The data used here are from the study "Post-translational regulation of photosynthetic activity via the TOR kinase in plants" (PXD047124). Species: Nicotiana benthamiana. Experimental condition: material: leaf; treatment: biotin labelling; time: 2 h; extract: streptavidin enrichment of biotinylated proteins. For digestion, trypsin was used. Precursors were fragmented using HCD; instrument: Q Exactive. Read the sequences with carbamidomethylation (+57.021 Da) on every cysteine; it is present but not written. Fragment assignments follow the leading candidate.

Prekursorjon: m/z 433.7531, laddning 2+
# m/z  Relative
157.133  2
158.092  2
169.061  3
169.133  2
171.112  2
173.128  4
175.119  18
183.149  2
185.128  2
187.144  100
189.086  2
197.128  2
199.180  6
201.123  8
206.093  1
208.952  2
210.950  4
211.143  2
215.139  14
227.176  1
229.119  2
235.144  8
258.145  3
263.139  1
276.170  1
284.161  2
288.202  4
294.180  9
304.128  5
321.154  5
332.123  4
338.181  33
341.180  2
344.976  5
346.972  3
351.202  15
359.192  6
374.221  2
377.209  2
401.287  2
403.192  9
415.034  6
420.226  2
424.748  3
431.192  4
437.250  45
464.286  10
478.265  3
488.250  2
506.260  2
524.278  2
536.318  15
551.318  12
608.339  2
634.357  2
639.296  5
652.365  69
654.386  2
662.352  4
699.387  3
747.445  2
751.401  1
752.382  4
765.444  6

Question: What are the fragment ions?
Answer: y2 (294.18), y3 (351.20), y4 (464.29), y5 (551.32), y6 (652.37), y7 (765.44), b2 (215.14), y2-H2O (276.17), y6-H2O (634.36), y7-H2O (747.45), y7-H2O(2+) (374.22), b2-H2O (197.13), a2 (187.14), precursor-H2O(2+) (424.75), internal LG (171.11), internal SL-CO (173.13), internal TS (189.09), internal SL (201.12), internal SLG (258.15), internal TSLG (359.19)

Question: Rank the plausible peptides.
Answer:
- TLTSLGFK (99%)

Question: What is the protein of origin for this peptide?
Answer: Calcium sensing receptor, chloroplastic (LOC104214141, A0A1U7V6R3, Nicotiana sylvestris), residues 331 to 338 (not unique: other genes encoding it, 3).

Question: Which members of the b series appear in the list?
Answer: b2.